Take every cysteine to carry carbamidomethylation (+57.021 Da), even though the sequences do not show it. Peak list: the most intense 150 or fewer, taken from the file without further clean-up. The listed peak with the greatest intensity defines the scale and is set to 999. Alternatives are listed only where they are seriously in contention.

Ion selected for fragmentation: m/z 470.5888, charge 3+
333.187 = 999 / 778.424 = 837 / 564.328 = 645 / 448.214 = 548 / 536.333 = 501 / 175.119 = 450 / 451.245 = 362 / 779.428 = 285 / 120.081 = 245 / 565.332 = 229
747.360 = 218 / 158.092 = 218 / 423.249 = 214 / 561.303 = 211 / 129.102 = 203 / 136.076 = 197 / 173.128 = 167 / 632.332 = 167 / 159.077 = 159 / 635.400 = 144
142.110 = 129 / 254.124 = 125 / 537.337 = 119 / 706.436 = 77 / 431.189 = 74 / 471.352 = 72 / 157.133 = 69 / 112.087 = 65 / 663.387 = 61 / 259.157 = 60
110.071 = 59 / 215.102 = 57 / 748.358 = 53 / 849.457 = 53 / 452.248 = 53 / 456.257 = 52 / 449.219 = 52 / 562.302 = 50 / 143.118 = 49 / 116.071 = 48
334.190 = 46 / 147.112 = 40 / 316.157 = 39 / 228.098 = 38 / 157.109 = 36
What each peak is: 333.187 (y3) | 778.424 (b6) | 564.328 (b4) | 448.214 (y4) | 536.333 (a4) | 175.119 (y1) | 451.245 (b3) | 779.428 (b6 isotope) | 120.081 (immonium F) | 565.332 (b4 isotope) | 747.360 (y7) | 158.092 (y1-NH3) | 423.249 (a3) | 561.303 (y5) | 632.332 (y6) | 159.077 (internal-GT) | 537.337 (a4 isotope) | 431.189 (y4-NH3) | 112.087 (immonium R-NH3) | 215.102 (internal-VD) | 748.358 (y7 isotope) | 849.457 (b7) | 452.248 (b3 isotope) | 449.219 (y4 isotope) | 562.302 (y5 isotope) | 334.190 (y3 isotope) | 316.157 (y3-NH3) | 157.109 (y1-H2O)
Plausible peptides:
1. RFFLVDALDGTR - very strong, 99%
PTMs: none; Theoretical neutral mass: 1408.7463 Da; Intensity explained: 81%; Measured neutral mass: 1408.745 Da; Order not shown by the fragments: R1-F3, G10-T11

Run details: Sample organism: Hyphomicrobium sp. MC8b. Conditions of this sample: strain: MC8b; material: cells; medium: mineral minimal medium; time: exponential phase; genome: PRJEB40967. The proteins were cleaved with trypsin. The experiment used Q Exactive HF as its mass spectrometer.